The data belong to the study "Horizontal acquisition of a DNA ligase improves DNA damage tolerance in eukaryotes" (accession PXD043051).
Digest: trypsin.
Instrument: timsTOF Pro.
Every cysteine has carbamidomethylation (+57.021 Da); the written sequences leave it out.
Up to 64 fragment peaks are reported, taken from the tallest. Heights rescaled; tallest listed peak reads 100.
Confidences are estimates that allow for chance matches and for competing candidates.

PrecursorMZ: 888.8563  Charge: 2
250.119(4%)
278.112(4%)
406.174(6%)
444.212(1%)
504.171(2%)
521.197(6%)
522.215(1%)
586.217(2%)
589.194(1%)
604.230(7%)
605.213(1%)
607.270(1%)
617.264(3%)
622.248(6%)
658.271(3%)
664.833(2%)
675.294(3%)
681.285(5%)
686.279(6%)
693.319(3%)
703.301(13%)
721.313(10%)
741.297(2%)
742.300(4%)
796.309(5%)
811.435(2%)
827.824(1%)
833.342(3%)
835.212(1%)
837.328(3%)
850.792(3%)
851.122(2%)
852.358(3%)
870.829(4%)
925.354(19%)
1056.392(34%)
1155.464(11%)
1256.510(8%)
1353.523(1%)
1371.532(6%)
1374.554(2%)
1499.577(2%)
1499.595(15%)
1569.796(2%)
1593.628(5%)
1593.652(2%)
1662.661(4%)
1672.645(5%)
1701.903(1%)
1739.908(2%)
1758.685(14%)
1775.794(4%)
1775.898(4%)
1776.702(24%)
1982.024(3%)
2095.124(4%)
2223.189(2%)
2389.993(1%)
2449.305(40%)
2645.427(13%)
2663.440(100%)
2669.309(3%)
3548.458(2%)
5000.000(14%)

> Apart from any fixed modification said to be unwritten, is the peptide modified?
No reportable modification.

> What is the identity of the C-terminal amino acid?
R, that is, arginine.

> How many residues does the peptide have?
It has 14 residues.

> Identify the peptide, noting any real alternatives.
1. NYQDTVMEDDEFDR: 0.99

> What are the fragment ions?
250.12 is a(2)+, 278.11 is b(2)+, 406.17 is b(3)+, 444.21 is internal QDTV, 504.17 is b(4)-NH3+, 521.20 is b(4)+, 604.23 is b(5)-H2O+, 605.21 is b(5)-NH3+, 622.25 is b(5)+, 681.29 is y(5)+, 686.28 is y(11)++, 693.32 is a(6)+, 703.30 is b(6)-H2O+, 721.31 is b(6)+, 741.30 is y(12)-H2O++, 796.31 is y(6)+, 852.36 is b(7)+, 925.35 is y(7)+, 1056.39 is y(8)+, 1155.46 is y(9)+, 1256.51 is y(10)+, 1353.52 is y(11)-H2O+, 1371.53 is y(11)+, 1499.60 is y(12)+, 1662.66 is y(13)+, 1776.70 is p+

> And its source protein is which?
Uncharacterized protein (EDS130_LOCUS20778, A0A814Q7G4, Adineta ricciae), residues 341 to 354 (shared; other genes: 1).

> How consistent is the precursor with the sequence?
That is an error of +2.0 ppm, since the calculated m/z is 888.8545.

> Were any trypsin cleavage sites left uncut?
There are none.